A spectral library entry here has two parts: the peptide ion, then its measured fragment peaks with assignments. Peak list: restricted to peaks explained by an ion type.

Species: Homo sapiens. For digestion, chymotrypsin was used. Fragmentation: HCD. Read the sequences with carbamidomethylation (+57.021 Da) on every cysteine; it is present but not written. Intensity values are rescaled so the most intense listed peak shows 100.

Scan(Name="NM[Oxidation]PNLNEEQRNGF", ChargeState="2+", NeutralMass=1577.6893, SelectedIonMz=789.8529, mz_values=np.array([1317.624, 659.316, 262.087, 993.442, 1106.527, 650.803, 1300.598, 879.399, 750.356, 245.060, 621.313, 212.104, 1220.570, 493.254, 325.188, 757.856, 198.088, 976.417, 439.232, 586.269, 650.310, 700.834, 732.830, 568.273, 1203.545, 1299.613, 473.184, 781.343, 861.389, 456.157, 522.270, 1089.502, 697.317, 604.286, 295.141, 975.431, 862.376]), intensity_values=np.array([100.0, 42.8, 36.5, 27.5, 14.7, 12.4, 11.6, 10.9, 10.3, 10.3, 9.9, 9.1, 8.4, 6.6, 6.0, 4.6, 4.6, 4.0, 3.3, 3.2, 3.2, 2.7, 2.3, 2.2, 2.1, 2.1, 2.0, 1.9, 1.9, 1.6, 1.6, 1.6, 1.5, 1.4, 1.4, 1.3, 1.3]), label=["y11", "y11^2", "b2", "y8", "y9", "y11-NH3^2", "y11-NH3", "y7", "y6", "b2-NH3", "y5", "internal-PN", "y10", "y4", "internal-PNL", "precursor-CH4SO^2", "b2-CH4SO", "y8-NH3", "internal-PNLN", "b5", "y11-H2O^2", "y12-CH4SO^2", "y12^2", "internal-PNLNE", "y10-NH3", "y11-H2O", "b4", "precursor-NH3^2", "y7-H2O", "b4-NH3", "b5-CH4SO", "y9-NH3", "internal-PNLNEE", "y5-NH3", "b3-CH4SO", "y8-H2O", "y7-NH3"])
Confidence: 0.99